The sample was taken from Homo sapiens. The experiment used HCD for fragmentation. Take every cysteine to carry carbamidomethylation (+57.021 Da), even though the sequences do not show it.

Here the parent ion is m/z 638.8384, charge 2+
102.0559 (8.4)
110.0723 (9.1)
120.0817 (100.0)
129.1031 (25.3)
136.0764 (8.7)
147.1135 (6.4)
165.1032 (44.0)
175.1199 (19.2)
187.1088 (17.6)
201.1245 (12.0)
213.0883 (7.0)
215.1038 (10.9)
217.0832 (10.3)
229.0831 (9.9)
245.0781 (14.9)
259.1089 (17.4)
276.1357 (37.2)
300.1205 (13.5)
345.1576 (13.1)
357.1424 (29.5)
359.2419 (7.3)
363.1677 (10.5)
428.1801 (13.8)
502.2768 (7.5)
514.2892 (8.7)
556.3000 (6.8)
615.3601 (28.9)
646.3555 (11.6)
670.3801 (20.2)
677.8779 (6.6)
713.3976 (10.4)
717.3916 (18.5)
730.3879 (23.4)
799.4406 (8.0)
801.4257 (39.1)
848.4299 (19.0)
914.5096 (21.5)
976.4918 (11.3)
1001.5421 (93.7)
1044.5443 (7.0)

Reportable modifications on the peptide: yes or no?
No, none to report.

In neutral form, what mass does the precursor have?
Applying (m/z − 1.00728) × 2 yields 1275.662 Da.

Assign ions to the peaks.
175.12: y1 +R, 502.28: y4 +NNV, 615.36: y5 +L, 730.39: y6 +D, 801.43: y7 +A, 914.51: y8 +L, 1001.54: y9 +S, 276.14: b2 +FQ, 363.17: b3 +S, 556.30: y10-H2O²⁺, 259.11: b2-NH3, 345.16: b3-H2O, 201.12: internal-SL, 120.08: F immonium

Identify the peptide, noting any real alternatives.
FQSLADLNNVR - 0.99

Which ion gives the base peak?
Ion: F immonium. m/z: 120.0817. Corresponds to the immonium ion of phenylalanine.

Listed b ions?
b2 and b3.

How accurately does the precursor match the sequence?
Taking 638.8359 as the calculated m/z, the error equals +4.0 ppm.